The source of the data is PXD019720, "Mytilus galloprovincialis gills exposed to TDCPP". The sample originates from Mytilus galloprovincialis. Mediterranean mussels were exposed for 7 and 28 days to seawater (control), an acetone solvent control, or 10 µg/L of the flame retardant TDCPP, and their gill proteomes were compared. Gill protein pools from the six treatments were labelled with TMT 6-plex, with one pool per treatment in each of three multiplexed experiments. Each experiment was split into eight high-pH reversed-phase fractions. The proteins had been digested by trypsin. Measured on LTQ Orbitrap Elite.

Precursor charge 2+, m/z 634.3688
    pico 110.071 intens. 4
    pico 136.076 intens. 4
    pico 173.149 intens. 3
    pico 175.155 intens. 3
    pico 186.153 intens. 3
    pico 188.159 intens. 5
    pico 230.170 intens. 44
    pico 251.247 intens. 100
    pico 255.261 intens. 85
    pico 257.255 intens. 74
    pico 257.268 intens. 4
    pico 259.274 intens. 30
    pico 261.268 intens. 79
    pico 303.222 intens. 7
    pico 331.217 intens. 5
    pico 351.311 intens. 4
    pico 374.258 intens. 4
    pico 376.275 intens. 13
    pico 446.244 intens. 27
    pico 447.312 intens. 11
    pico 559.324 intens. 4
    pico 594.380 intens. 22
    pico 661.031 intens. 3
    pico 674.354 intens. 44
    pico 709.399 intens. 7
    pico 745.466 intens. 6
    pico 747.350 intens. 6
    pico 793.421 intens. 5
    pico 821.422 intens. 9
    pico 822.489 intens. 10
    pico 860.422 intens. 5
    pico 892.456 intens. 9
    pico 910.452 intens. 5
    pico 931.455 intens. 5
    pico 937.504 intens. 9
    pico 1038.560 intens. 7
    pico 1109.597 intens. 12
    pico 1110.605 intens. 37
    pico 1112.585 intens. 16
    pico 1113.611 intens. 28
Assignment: [TMT6plex]-TDLDFAK[TMT6plex] [99%]
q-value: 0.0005
Residues the ladder does not order: none
Labelled peaks:
  230.170 cleaved tag
  303.222 a1
  331.217 b1
  376.275 y1
  446.244 b2
  447.312 y2
  559.324 b3
  594.380 y3
  674.354 b4
  709.399 y4
  821.422 b5
  822.489 y5
  892.456 b6